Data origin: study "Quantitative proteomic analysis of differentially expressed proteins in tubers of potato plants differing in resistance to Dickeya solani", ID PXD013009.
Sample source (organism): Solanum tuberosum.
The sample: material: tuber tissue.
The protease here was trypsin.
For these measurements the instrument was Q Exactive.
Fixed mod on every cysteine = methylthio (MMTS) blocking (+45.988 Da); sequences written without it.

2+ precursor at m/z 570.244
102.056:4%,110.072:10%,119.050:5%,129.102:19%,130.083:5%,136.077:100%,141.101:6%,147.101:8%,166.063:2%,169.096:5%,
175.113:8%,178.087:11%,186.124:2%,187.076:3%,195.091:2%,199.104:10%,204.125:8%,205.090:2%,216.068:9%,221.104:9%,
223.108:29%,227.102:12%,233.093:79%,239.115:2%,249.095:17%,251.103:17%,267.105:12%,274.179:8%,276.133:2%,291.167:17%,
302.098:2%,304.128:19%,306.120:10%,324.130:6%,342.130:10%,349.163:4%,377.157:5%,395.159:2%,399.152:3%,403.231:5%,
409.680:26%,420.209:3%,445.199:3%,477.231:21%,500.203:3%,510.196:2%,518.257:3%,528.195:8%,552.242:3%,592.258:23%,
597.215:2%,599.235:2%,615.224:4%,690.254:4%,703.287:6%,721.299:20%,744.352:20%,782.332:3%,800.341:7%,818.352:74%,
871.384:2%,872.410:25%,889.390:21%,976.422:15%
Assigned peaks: 102.056 = E immonium, 129.102 = y1-H2O, 136.077 = Y immonium, 141.101 = internal AP-CO, 169.096 = internal AP, 186.124 = y2-H2O, 223.108 = a2, 227.102 = internal PE, 233.093 = b2-H2O, 251.103 = b2, 291.167 = y3, 302.098 = internal EDG, 304.128 = b3-H2O, 342.130 = internal PED, 399.152 = internal PEDG, 409.680 = y8^2, 420.209 = y4, 445.199 = y9^2, 477.231 = y5, 528.195 = internal PEDGE, 592.258 = y6, 615.224 = internal PEDGES, 703.287 = y7-H2O, 721.299 = y7, 800.341 = y8-H2O, 818.352 = y8, 871.384 = y9-H2O, 889.390 = y9, 976.422 = y10
Plausible peptides:
1) YSAPEDGESGK [99%]
Share of listed intensity explained: 71%
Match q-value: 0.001
Observed mass: 1138.473 Da
Order taken from the database: S9-K11